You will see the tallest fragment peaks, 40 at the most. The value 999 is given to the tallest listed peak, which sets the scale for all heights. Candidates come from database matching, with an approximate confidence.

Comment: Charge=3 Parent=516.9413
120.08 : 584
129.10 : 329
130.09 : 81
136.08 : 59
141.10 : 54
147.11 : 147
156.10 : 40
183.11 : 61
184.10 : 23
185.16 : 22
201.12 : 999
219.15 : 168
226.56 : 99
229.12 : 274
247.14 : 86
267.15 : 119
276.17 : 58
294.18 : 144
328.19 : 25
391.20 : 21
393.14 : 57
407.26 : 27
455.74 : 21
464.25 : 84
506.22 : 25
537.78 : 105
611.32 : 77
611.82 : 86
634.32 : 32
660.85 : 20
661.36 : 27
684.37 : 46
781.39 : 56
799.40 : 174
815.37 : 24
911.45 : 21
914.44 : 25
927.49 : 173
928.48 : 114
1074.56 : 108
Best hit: DLVFFKDNYLFK (near certain)
Chemical formula: C77H109N15O19
Precursor error: -0.2 ppm
Explained intensity: 87%
Stretches of unproven order: D1-L2, N8-Y9
Peak identities:
  120.08 imm(F)
  129.10 y1-18
  130.09 y1-17
  136.08 imm(Y)
  147.11 y1
  201.12 a2
  219.15 internal-VF-28
  229.12 b2
  247.14 internal-VF
  276.17 y2-18
  294.18 y2
  328.19 b3
  391.20 y6-18(2+)
  393.14 internal-DNY
  407.26 y3
  455.74 y7-17(2+)
  464.25 y7(2+)
  506.22 internal-DNYL
  537.78 y8(2+)
  611.32 y9(2+)
  611.82 y9(2+) isotope
  660.85 y10(2+)
  661.36 y10(2+) isotope
  684.37 y5
  781.39 y6-18
  799.40 y6
  927.49 y7
  1074.56 y8

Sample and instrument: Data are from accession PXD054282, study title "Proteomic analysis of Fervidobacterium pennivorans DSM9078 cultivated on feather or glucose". Sample: Fervidobacterium pennivorans DSM 9078. The digest was prepared with trypsin. Instrument for these spectra: Orbitrap Exploris 480.